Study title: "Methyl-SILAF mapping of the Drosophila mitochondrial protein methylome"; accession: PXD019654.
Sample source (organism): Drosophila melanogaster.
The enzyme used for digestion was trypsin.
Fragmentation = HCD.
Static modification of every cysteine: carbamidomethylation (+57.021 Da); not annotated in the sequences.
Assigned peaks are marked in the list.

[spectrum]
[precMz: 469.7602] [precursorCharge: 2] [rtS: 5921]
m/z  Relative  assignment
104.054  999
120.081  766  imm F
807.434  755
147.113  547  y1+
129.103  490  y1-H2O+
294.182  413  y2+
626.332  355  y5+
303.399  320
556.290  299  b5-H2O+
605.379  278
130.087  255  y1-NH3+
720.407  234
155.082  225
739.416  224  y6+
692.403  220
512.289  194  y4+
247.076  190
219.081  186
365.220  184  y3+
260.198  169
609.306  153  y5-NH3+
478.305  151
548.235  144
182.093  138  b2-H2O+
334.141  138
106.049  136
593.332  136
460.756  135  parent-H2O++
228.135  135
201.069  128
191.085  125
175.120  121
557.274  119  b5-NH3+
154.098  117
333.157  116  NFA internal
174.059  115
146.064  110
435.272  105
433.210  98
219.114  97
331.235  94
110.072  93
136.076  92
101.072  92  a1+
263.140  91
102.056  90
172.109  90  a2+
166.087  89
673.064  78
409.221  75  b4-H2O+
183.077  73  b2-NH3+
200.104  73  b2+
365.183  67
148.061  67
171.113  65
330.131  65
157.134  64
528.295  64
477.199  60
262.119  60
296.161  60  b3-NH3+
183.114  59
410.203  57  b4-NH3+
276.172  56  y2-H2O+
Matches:
1) QALNFAFK | 99%
Modified residues: none; Molecular formula: C45H67N11O11; Precursor error: +3.9 ppm; Share of listed intensity explained: 43%; Observed mass: 937.506 Da; Cleavage: one end was not made by the enzyme